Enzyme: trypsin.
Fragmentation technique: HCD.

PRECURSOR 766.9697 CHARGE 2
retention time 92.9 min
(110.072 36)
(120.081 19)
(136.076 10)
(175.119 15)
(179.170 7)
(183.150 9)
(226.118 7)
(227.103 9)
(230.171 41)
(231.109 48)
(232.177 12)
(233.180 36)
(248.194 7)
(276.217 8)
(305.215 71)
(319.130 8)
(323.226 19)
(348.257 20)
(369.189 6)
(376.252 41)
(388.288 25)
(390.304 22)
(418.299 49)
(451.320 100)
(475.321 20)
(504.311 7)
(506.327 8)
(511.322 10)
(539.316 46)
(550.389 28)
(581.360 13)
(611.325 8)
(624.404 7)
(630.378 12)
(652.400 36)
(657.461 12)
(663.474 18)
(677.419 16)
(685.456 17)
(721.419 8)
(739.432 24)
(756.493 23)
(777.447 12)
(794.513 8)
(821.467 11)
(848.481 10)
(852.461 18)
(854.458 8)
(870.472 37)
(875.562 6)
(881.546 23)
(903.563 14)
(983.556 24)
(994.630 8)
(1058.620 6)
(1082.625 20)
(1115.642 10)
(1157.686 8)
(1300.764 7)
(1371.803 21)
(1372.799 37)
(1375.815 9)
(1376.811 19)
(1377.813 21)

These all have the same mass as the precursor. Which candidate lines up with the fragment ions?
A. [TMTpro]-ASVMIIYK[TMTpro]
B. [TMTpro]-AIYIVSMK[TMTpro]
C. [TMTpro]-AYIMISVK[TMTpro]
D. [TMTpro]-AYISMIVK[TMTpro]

Option D: [TMTpro]-AYISMIVK[TMTpro]. A count of matched b and y ions gives 4 for A, 6 for B, 10 for C and 14 for D.

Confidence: confident
Fragment assignments:
* 136.076 = immonium Y
* 305.215 = intact tag
* 348.257 = a1
* 376.252 = b1
* 451.320 = y1
* 511.322 = a2
* 539.316 = b2
* 550.389 = y2
* 624.404 = a3
* 652.400 = b3
* 663.474 = y3
* 721.419 = b4-H2O
* 739.432 = b4
* 794.513 = y4
* 852.461 = b5-H2O
* 870.472 = b5
* 881.546 = y5
* 983.556 = b6
* 994.630 = y6
* 1082.625 = b7
* 1157.686 = y7